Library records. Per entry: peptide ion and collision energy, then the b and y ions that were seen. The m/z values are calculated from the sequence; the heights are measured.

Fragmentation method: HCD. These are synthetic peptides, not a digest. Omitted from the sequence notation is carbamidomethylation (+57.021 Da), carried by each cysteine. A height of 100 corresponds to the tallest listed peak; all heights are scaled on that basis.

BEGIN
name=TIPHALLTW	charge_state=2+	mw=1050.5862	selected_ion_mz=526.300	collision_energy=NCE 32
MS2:
[205.097,100] y1, [306.145,81] y2, [419.235,69] y7^2, [633.372,66] b6, [837.462,49] y7, [215.139,33] b2, [520.288,25] b5, [746.456,21] b7
[847.504,7] b8, [317.190,5] b6^2, [449.251,5] b4, [740.409,3] y6
END

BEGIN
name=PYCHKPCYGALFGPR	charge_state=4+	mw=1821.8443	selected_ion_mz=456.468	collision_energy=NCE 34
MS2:
[476.262,100] y4, [329.193,90] y3, [617.760,33] b10^2, [175.119,28] y1, [272.172,24] y2, [421.154,13] b3, [238.634,9] y4^2, [261.123,8] b2
[582.242,8] b9^2, [589.346,8] y5, [558.213,7] b4, [674.302,6] b11^2, [686.308,5] b5, [136.589,3] y2^2, [165.100,2] y3^2, [295.176,2] y5^2
[472.199,2] b7^2, [553.731,2] b8^2, [1234.513,2] b10
END

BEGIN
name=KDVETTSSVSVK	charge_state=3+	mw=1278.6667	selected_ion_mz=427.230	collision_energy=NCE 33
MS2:
[606.346,100] y6, [333.213,74] y3, [147.113,73] y1, [519.314,67] y5, [432.282,37] y4, [472.240,35] b4, [246.181,27] y2, [343.198,26] b3
[244.129,24] b2, [573.288,21] b5, [674.336,17] b6, [707.393,16] y7, [337.671,3] b6^2, [216.644,2] y4^2, [260.160,2] y5^2, [303.676,2] y6^2
[808.441,2] y8
END

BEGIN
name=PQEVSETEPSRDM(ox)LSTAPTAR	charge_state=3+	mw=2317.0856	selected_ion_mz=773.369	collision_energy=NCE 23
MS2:
[1046.994,100] y19^2, [932.939,75] y17^2, [709.856,58] y13^2, [774.378,58] y14^2, [226.119,50] b2, [824.902,42] y15^2, [982.473,42] y18^2, [678.307,33] b12^2
[355.161,25] b3, [454.230,25] b4, [889.423,25] y16^2, [900.395,17] b8, [963.493,17] y9
END

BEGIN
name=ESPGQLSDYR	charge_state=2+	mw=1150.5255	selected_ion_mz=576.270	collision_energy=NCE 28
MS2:
[468.233,100] y8^2, [338.182,19] y2, [540.241,15] y4, [653.325,15] y5, [935.458,10] y8, [838.405,7] y7, [511.749,4] y9^2, [781.384,4] y6
[217.082,3] b2, [453.209,3] y3
END

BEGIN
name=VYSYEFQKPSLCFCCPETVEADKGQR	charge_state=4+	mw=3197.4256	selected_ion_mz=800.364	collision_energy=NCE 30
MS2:
[1229.612,100] y11, [1077.474,94] y18^2, [263.139,88] b2, [615.310,81] y11^2, [488.294,69] y4, [803.401,69] y7, [674.358,44] y6, [902.469,44] y8
[979.439,44] y24^3, [350.171,38] b3, [603.321,38] y5, [695.325,38] y12^2, [775.340,31] y13^2, [848.875,31] y14^2, [1003.517,31] y9, [360.199,25] y3
[1132.559,25] y10, [175.119,12] y1, [761.350,12] y19^3, [928.890,12] y15^2, [1141.522,12] y19^2, [1389.643,12] y12, [502.262,6] y9^2
END

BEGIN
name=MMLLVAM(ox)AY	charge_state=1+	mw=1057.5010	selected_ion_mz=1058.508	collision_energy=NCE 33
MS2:
[376.172,100] b3, [263.088,53] b2, [489.256,33] b4, [400.154,15] y3, [659.362,11] b6, [588.325,10] b5, [471.191,9] y4, [253.118,3] y2
[570.259,3] y5, [806.397,3] b7, [683.343,2] y6
END

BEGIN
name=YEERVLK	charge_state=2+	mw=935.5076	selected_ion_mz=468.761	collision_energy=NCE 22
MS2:
[790.409,100] b6, [147.113,74] y1, [644.409,68] y5, [293.113,51] b2, [322.708,34] y5^2, [677.325,24] b5, [773.452,23] y6, [515.366,19] y4
[260.197,14] y2, [387.229,11] y6^2, [395.708,10] b6^2, [422.156,10] b3, [339.166,6] b5^2, [578.257,5] b4, [359.265,3] y3
END

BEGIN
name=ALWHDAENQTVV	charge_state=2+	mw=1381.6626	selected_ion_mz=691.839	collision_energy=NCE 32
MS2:
[823.373,100] b7, [937.416,79] b8, [1065.475,49] b9, [623.294,44] b5, [694.331,42] b6, [469.212,38] b8^2, [217.155,34] y2, [1166.522,31] b10
[583.765,27] b10^2, [508.267,24] b4, [533.241,24] b9^2, [185.128,19] b2
END